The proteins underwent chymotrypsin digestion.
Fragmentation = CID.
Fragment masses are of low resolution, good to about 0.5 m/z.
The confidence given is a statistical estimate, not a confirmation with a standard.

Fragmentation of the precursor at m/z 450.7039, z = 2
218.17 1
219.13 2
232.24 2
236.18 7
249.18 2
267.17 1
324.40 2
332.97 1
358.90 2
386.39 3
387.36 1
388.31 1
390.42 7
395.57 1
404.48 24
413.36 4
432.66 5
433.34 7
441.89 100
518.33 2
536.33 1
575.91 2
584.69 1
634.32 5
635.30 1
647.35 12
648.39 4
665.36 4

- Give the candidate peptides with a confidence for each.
  EHRLEC(+57.02)G (0.99)

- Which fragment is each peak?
  y2	236.18
b2-H2O	249.18
y6++	386.39
b6-H2O++	404.48
precursor-H2O++	441.89
b4-H2O	518.33
y5	634.32
y5 isotope	635.30
b5-H2O	647.35
b5	665.36

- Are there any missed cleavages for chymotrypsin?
  The peptide has 1, after L4.

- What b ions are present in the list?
  b5.

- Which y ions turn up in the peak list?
  y2, y5 and y6.

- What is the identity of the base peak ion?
  m/z 441.89 is identified as precursor-H2O++, representing the whole peptide after loss of water.